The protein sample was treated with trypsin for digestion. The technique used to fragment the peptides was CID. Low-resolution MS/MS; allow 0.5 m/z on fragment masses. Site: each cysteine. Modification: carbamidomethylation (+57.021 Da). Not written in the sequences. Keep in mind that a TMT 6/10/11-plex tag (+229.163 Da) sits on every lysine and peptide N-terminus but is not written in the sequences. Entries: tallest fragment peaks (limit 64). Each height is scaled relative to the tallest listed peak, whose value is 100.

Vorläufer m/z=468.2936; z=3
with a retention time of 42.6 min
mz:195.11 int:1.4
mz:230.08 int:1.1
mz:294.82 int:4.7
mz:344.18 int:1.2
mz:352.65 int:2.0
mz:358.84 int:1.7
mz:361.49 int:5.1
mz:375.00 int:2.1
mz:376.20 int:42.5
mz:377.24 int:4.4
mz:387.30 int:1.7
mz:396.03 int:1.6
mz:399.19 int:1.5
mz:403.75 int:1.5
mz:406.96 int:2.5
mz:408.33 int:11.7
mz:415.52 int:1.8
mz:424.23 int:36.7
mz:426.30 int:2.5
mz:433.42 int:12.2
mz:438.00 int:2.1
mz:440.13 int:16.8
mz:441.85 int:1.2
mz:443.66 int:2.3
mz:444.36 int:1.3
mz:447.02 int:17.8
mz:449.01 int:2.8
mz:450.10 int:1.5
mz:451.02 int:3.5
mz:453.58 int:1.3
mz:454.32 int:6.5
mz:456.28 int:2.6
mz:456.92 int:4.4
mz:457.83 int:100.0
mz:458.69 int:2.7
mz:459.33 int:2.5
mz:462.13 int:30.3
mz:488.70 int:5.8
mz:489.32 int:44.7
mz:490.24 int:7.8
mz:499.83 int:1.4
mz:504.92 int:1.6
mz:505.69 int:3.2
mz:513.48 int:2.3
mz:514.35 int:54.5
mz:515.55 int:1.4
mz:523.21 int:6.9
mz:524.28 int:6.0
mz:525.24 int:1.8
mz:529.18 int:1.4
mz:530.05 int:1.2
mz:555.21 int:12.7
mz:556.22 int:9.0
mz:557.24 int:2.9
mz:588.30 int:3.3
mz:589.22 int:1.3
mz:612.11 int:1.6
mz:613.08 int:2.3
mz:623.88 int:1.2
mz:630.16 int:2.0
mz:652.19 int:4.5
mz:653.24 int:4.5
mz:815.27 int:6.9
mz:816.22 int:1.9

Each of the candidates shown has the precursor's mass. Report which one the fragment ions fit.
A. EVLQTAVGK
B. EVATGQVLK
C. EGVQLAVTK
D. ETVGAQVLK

Answer: B, EVATGQVLK. Matched b and y ions stand at 6 for A, 12 for B, 5 for C and 7 for D.

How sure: 99%
Marked peaks: y1 (376.20), y2 (489.32), y3 (588.30), b6 (815.27), b6++ (408.33), b7++ (457.83), b8++ (514.35), b2-H2O (440.13), precursor-H2O+++ (462.13), y1 13C (377.24), y2 13C (490.24), y3 13C (589.22), b6 13C (816.22)